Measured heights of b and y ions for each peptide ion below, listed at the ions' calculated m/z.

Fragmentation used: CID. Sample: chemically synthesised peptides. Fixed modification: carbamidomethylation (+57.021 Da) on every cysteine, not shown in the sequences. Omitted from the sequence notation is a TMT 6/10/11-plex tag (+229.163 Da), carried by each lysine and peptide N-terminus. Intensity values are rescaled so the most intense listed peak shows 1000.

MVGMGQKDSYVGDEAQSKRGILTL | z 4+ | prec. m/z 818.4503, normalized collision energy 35
(722.938, 1000) <y11++>
(913.963, 954) <b13++>
(653.357, 600) <b8++>
(983.544, 523) <y16++>
(970.863, 446) <y23+++>
(658.417, 400) <y10++>
(937.841, 292) <y22+++>
(978.484, 231) <b14++>
(827.938, 169) <b11++>
(778.404, 138) <b10++>
(1041.057, 138) <y17++>
(696.873, 123) <b9++>
(780.451, 123) <y12++>
(361.211, 92) <b1>
(1014.003, 92) <b15++>
(595.843, 77) <b7++>
(648.341, 77) <b4>
(875.153, 77) <y20+++>
(460.279, 62) <b2>
(705.363, 62) <b5>
(856.449, 62) <b12++>
(858.496, 62) <y14++>
(919.154, 62) <b19+++>
(940.028, 62) <y15++>
(517.301, 46) <b3>
(672.440, 46) <y6>
(694.374, 46) <y17+++>
(808.962, 46) <y13++>
(833.421, 46) <b6>
(867.120, 46) <b18+++>
(918.834, 46) <y21+++>
(515.353, 31) <y7++>
(558.869, 31) <y8++>
(975.856, 31) <b21+++>
(1029.698, 31) <y7>
(1047.233, 31) <b23+++>
(1078.032, 31) <b16++>
(1116.730, 31) <y8>
(1378.227, 31) <b19++>
(622.898, 15) <y9++>
(1244.789, 15) <y9>
(1305.706, 15) <b8>
(1406.738, 15) <b20++>
(1444.869, 15) <y11>

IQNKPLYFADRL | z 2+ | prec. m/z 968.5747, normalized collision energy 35
(1648.946, 1000) <b10>
(903.027, 970) <b11++>
(994.536, 660) <y8>
(942.614, 640) <b4>
(824.977, 420) <b10++>
(797.451, 410) <y11++>
(1593.895, 270) <y11>
(288.203, 220) <y2>
(471.313, 170) <b2>
(621.336, 170) <y5>
(731.945, 170) <b8++>
(1315.814, 170) <b7>
(1465.836, 170) <y10>
(1351.794, 160) <y9>
(1152.750, 150) <b6>
(343.254, 140) <b1>
(784.399, 130) <y6>
(767.463, 120) <b9++>
(585.356, 110) <b3>
(658.411, 110) <b7++>
(733.422, 100) <y10++>
(1462.882, 100) <b8>
(676.400, 90) <y9++>
(474.267, 70) <y4>
(1533.919, 60) <b9>
(897.483, 50) <y7>
(576.879, 40) <b6++>
(403.230, 20) <y3>
(1039.666, 10) <b5>

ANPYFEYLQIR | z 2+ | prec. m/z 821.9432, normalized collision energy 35
(1228.636, 1000) <y9>
(951.477, 600) <b6>
(692.409, 460) <y5>
(1342.679, 420) <y10>
(415.250, 400) <b2>
(675.366, 270) <b4>
(1114.541, 260) <b7>
(968.520, 210) <y7>
(1355.683, 190) <b9>
(301.207, 180) <b1>
(1227.625, 180) <b8>
(1468.767, 100) <b10>
(416.262, 90) <y3>
(1131.583, 90) <y8>
(512.303, 60) <b3>
(529.346, 50) <y4>
(288.203, 20) <y2>